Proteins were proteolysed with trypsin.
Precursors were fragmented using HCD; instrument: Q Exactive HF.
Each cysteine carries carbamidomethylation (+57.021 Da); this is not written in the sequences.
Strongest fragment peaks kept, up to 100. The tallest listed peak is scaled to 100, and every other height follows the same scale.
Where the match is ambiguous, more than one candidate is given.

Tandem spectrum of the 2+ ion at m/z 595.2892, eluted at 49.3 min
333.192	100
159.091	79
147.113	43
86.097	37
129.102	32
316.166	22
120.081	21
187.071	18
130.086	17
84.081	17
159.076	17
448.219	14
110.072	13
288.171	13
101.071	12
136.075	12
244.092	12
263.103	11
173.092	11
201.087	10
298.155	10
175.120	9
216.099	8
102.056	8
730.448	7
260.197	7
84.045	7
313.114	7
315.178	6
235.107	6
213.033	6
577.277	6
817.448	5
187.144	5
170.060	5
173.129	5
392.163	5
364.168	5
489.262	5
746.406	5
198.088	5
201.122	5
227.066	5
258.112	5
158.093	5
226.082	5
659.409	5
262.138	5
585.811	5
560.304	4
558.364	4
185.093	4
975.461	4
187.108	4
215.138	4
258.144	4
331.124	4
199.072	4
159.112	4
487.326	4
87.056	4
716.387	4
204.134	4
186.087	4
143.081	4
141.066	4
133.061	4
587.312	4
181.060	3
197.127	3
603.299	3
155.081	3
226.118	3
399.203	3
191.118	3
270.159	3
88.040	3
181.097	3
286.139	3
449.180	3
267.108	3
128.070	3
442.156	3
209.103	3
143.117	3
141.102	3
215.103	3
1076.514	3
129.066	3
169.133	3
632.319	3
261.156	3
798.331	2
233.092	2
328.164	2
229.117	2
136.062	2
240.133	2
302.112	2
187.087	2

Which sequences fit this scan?
N[Deamidated]AGEASVANIDK
Posterior probability: 98%

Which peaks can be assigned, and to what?
84.045 immonium E-H2O, 84.081 immonium K-NH3, 86.097 immonium L/I, 87.056 immonium N, 88.040 a1+, 102.056 immonium E, 129.102 y1-H2O+, 130.086 y1-NH3+, 147.113 y1+, 159.076 a2+, 187.071 b2+, 216.099 a3+, 226.082 b3-H2O+, 227.066 b3-NH3+, 240.133 internal ASV-H2O, 244.092 b3+, 258.144 internal ASV, 262.138 y2+, 489.262 y4+, 560.304 y5+, 746.406 y7+, 798.331 b9-NH3+, 817.448 y8+

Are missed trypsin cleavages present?
None were missed.

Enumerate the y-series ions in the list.
y1, y2, y4, y5, y7 and y8.

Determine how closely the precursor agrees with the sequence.
The calculated m/z is 595.2884, so the error is +1.3 ppm.